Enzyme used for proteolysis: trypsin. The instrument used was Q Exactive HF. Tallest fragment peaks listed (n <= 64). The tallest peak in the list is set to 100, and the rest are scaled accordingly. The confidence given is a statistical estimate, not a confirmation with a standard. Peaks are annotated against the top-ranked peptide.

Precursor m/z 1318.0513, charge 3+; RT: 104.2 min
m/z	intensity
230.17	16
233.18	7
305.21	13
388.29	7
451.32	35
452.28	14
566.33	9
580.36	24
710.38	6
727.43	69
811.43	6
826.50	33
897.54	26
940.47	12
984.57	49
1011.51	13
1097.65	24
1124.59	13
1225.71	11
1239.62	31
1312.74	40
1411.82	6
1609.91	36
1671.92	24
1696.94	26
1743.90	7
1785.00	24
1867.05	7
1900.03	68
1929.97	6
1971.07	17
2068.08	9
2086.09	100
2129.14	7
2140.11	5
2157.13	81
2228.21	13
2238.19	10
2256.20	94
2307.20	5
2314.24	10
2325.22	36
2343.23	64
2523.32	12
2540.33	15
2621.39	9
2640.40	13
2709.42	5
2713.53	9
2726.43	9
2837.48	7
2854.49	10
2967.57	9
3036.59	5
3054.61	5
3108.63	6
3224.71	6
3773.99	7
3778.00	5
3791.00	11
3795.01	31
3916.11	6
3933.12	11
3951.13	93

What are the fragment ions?
305.21 whole tag | 451.32 y1 | 452.28 b1 | 566.33 b2 | 580.36 y2 | 710.38 b4 | 727.43 y3 | 811.43 b5 | 826.50 y4 | 897.54 y5 | 940.47 b6 | 984.57 y6 | 1011.51 b7 | 1097.65 y7 | 1124.59 b8 | 1225.71 y8 | 1239.62 b9 | 1312.74 y9 | 1411.82 y10 | 1609.91 y12 | 1671.92 b10 | 1696.94 y13 | 1785.00 b11 | 1867.05 y15 | 1900.03 b12 | 1971.07 b13 | 2068.08 b14-H2O | 2086.09 b14 | 2129.14 a15 | 2140.11 b15-NH3 | 2157.13 b15 | 2228.21 a16 | 2238.19 b16-H2O | 2256.20 b16 | 2325.22 b17-H2O | 2343.23 b17 | 2523.32 b19-H2O | 2640.40 b20 | 2709.42 b21-H2O | 2713.53 y20 | 2837.48 b22-H2O | 3108.63 b25-H2O

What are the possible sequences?
(tmtpro)-FNGSTEALDK(tmtpro)LDADAVSPTVSQLSAVFEK(tmtpro)
Posterior probability: 99%

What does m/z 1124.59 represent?
Identity of m/z 1124.59: b8 - the first 8 residues (FNGSTEAL), charge 1+.

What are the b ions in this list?
b1, b2, b4, b5, b6, b7, b8, b9, b10, b11, b12, b13, b14, b15, b16, b17 and b20.

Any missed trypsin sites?
The count is 1, after K10.

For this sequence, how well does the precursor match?
From the calculated m/z, 1318.0506, an error of +0.6 ppm follows.